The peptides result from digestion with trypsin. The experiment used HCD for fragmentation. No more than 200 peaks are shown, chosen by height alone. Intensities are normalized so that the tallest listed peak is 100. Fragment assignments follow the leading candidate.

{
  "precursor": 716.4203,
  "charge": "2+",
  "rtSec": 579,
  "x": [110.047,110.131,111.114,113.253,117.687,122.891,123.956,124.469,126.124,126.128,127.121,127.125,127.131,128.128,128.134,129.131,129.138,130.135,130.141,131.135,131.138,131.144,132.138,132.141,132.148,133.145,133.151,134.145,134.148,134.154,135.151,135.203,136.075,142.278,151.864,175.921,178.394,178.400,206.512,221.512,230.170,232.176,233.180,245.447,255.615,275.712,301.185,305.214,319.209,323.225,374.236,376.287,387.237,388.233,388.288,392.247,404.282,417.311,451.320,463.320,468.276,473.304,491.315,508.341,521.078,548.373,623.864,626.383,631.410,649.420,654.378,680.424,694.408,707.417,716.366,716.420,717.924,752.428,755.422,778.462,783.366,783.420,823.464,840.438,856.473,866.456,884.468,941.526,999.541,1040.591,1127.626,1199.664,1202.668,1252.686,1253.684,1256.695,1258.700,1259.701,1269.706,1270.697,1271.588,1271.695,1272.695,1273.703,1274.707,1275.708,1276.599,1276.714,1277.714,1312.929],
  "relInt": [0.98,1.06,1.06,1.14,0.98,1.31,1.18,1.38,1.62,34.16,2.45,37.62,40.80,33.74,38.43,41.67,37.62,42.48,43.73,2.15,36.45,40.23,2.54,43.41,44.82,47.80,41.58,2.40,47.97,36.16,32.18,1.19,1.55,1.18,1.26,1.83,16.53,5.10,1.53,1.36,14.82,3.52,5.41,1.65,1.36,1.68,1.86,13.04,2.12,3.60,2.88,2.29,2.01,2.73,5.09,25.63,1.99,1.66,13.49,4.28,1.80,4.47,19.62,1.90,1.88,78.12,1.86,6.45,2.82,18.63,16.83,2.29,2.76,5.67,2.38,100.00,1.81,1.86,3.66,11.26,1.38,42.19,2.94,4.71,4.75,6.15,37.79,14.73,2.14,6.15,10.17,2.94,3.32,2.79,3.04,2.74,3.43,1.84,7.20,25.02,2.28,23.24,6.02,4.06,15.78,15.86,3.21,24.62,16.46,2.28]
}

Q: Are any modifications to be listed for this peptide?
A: Yes, this peptide has a TMTpro tag on the N-terminus and a TMTpro tag on K7.

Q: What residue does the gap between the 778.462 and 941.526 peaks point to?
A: Difference 163.064, in line with tyrosine (Y) (residue mass 163.063).

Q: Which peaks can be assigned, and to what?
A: y1 = 451.320, y2 = 548.373, y3 = 649.420, y4 = 778.462, y5 = 941.526, y6 = 1040.591, b1 = 392.247, b2 = 491.315, b3 = 654.378, b4 = 783.420, b5 = 884.468, y3-H2O = 631.410, b2-H2O = 473.304, b5-H2O = 866.456, a2 = 463.320, a3 = 626.383, a4 = 755.422, a5 = 856.473, parent-H2O(2+) = 707.417, parent(2+) = 716.420, Imm-Y = 136.075, tag ion = 305.214, tag reporter = 126.124, tag reporter = 126.128, tag reporter = 127.121, tag reporter = 127.125, tag reporter = 127.131, tag reporter = 128.128, tag reporter = 128.134, tag reporter = 129.131, tag reporter = 129.138, tag reporter = 130.135, tag reporter = 130.141, tag reporter = 131.135, tag reporter = 131.138, tag reporter = 131.144, tag reporter = 132.138, tag reporter = 132.141, tag reporter = 132.148, tag reporter = 133.145, tag reporter = 133.151, tag reporter = 134.145, tag reporter = 134.148, tag reporter = 134.154, tag reporter = 135.151

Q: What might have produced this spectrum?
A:
#1 [+304.2071]-SVYETPK[+304.2071] - 99%

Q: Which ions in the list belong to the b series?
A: b1, b2, b3, b4 and b5.

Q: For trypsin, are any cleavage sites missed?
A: None present.

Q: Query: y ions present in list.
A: y1, y2, y3, y4, y5 and y6.

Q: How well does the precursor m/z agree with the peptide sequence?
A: Compared with the calculated m/z (716.4206), the error amounts to -0.4 ppm.